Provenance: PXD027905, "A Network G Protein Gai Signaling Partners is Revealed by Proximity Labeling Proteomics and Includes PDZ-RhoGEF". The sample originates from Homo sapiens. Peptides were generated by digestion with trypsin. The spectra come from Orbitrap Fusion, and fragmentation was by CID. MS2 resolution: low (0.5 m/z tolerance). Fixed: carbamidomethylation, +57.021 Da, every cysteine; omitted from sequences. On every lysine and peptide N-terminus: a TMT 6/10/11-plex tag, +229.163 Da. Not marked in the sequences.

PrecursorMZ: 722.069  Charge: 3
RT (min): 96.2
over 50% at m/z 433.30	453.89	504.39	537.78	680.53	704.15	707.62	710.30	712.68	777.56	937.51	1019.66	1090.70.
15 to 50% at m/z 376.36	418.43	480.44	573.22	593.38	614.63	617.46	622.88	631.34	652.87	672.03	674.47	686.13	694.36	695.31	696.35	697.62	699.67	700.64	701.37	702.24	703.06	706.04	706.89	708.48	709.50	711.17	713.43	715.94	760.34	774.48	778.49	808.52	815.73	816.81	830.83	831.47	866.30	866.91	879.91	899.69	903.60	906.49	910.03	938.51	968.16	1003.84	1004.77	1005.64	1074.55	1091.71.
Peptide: HIIQNALAHCCLAGK
Estimated confidence: confident
Mods: only the fixed ones; Chemical formula: C88[13C]8H160N26[15N]2O24S2; Monoisotopic mass: 2163.1811 Da; Cleavages seen: 13 of 14; From protein: Calmodulin-regulated spectrin-associated protein 2 (CAMSAP2, Q08AD1); Taxon: Homo sapiens
Annotated peaks: 376.36 y1+; 418.43 b5++; 433.30 y2+; 453.89 b6++; 480.44 b2+; 504.39 y3+; 537.78 y7++; 573.22 y8++; 593.38 b3+; 614.63 b9++; 617.46 y4+; 694.36 b10++; 774.48 b11++; 777.56 y5+; 778.49 y5+ isotope; 830.83 b12++; 899.69 y14++; 906.49 b6+; 937.51 y6+; 938.51 y6+ isotope; 1019.66 b7+; 1074.55 y7+; 1090.70 b8+; 1091.71 b8+ isotope